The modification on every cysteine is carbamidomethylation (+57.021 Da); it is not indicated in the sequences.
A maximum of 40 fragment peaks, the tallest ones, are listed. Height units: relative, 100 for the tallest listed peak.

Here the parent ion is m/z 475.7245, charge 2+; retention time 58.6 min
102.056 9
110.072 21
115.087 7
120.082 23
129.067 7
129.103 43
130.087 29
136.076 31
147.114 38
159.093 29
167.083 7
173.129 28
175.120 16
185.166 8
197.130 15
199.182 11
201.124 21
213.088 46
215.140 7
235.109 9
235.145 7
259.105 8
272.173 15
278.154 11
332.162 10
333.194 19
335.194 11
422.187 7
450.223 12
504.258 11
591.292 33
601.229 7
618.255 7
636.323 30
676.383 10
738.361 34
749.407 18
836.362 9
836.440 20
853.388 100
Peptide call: PN(+0.98)FSGNWK
Assignment confidence: 0.99
Alternatives: -
Precursor mass error: +5.3 ppm
Intensity explained: 58%
Backbone bonds with an ion: 6 of 7
Species: Homo sapiens
Precursor neutral mass: 949.434 Da
Residues the ladder does not order: G5-N6
Fragment ions:
- 147.114: y1
- 333.194: y2
- 504.258: y4
- 591.292: y5
- 738.361: y6
- 853.388: y7
- 213.088: b2
- 618.255: b6
- 129.103: y1-H2O
- 130.087: y1-NH3
- 836.362: y7-NH3
- 601.229: b6-NH3
- 332.162: a3
- 235.109: internal FS
- 259.105: internal SGN
- 120.082: F immonium
- 159.093: W immonium

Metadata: The analysed material came from Homo sapiens. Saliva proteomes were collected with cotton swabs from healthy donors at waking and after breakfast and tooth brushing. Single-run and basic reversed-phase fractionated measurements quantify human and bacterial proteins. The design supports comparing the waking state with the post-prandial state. Conditions of this sample: material: saliva; clinical group: healthy; fraction: 2. The proteins had been digested by trypsin. Spectra were acquired by HCD fragmentation.